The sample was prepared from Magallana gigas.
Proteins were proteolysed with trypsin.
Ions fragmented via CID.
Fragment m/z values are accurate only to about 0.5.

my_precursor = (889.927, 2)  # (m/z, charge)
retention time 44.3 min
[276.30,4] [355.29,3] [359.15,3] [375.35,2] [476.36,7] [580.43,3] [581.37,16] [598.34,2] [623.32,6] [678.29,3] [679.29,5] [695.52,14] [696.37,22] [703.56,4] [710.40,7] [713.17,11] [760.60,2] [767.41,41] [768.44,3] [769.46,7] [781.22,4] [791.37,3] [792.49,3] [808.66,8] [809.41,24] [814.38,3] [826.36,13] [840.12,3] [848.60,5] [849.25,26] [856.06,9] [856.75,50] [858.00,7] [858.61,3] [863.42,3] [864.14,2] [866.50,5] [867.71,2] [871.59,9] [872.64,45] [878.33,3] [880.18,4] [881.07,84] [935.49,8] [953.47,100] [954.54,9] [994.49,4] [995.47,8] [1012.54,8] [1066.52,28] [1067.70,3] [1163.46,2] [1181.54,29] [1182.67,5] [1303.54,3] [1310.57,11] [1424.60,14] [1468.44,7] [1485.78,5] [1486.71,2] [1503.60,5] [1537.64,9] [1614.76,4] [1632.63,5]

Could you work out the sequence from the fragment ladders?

Precursor: m/z 889.927; charge: 2+; neutral mass: 1777.839 Da.

y ions: C-terminus first, starting mass water plus a proton (19.018):
y2 276.30: +257.28 = a gap, perhaps A + W, or E + K/Q, or R + T
y3 375.35: +99.05 = V
y4 476.36: +101.01 = T
y5 623.32: +146.96 = tentatively F, or M(+15.99)
y6 710.40: +87.08 = S
y7 767.41: +57.01 = G
y ion 953.47: +186.06 = a gap, perhaps W, or A + D, or E + G, or S + V
y ion 1066.52: +113.05 = L/I
y ion 1181.54: +115.02 = D
y ion 1310.57: +129.03 = E
y ion 1424.60: +114.03 = N
y ion 1537.64: +113.04 = L/I
Beyond the last y ion, up to the whole peptide (MH+): 241.21 = a gap, perhaps K/Q + L/I

b series (read from the N-terminus; start 1.007, a proton):
b ion 355.29: +354.28 = a gap of unknown composition
b ion 598.34: +243.05 = a gap, perhaps D + K/Q, or E + N, or G + W, or R + S
b ion 826.36: +228.02 = a gap, perhaps D + L/I, or E + V, or M + P, or N + N
b ion 1012.54: +186.18 = a gap, perhaps W, or A + D, or E + G, or S + V
b ion 1303.54: +291.00 = a gap, perhaps K/Q + Y
b ion 1503.60: +200.06 = a gap, perhaps A + E, or C + P, or L/I + S, or T + V
Step from the final b ion to the whole peptide (MH+ - H2O): 257.24 = a gap, perhaps A + W, or E + K/Q, or R + T

Putting the steps together: [gap 241.21]LNEDL[gap 186.18]GS[gap 146.96]TV[gap 257.28]. This is not a full sequence. L stands for leucine or isoleucine, which have the same mass.

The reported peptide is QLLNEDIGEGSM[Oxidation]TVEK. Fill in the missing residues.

Gap 241.21 -> QL (241.143)
Gap 186.18 -> GE (186.064)
Gap 146.96 -> M[Oxidation] (147.035)
Gap 257.28 -> EK (257.138)
Whole peptide: calculated 1777.840 Da, measured 1777.839.

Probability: 99%
Peak identities: 953.47: y9, 881.07: p-H2O^2+, 767.41: y7, 1181.54: y11, 1066.52: y10, 809.41: b7-NH3, 696.37: b6-NH3, 581.37: b5-NH3, 1424.60: y13, 826.36: b7, 1310.57: y12, 713.17: b6 or y13^2+, 954.54: y9 M+1, 1537.64: y14, 935.49: y9-H2O, 1012.54: b9, 995.47: b9-NH3, 769.46: y14^2+, 710.40: y6, 476.36: y4, 623.32: y5, 866.50: b8-NH3, 1503.60: b14, 1485.78: b14-H2O, 1182.67: y11 M+1, 994.49: b9-H2O, 276.30: y2, 1614.76: b15-H2O, 1303.54: b12, 768.44: y7 M+1, 1067.70: y10 M+1, 580.43: b5-H2O, 878.33: y8-H2O, 355.29: b3, 375.35: y3, 1163.46: y11-H2O, 598.34: b5